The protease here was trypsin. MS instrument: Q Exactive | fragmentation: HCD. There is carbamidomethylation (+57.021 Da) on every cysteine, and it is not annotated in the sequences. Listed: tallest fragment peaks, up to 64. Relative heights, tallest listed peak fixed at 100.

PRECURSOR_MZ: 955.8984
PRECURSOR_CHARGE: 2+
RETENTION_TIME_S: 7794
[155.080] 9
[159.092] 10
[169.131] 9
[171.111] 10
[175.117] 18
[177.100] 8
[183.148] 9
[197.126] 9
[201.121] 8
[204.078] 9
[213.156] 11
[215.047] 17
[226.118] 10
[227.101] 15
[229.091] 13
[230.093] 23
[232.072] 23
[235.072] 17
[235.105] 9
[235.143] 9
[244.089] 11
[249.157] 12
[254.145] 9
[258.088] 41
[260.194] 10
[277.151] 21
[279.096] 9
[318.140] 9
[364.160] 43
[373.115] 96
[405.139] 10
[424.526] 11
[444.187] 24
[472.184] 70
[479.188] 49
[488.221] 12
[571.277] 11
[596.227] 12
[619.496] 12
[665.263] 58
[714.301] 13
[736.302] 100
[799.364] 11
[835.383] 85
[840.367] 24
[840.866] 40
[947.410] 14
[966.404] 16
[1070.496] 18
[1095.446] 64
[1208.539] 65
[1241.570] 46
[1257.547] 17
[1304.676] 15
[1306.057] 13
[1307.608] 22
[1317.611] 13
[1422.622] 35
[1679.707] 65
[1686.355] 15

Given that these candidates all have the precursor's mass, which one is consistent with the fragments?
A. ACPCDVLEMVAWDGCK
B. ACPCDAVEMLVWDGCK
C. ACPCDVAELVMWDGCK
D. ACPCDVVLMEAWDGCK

Candidate A, ACPCDVLEMVAWDGCK. The number of matched b and y ions is 13 for A, 8 for B, 9 for C and 10 for D.

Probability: 99%
Fragment ions:
736.302	y6
373.115	PCD internal
835.383	y7
472.184	PCDV internal
1679.707	y14
1208.539	y10
1095.446	y9
665.263	y5
479.188	y4
364.160	y3
258.088	CP internal
840.866	y14 2+ isotope
1422.622	y12
840.367	y14 2+
230.093	CP-CO internal
232.072	b2
1307.608	y11
966.404	y8
213.156	VL internal
159.092	W immonium
171.111	VA internal
204.078	a2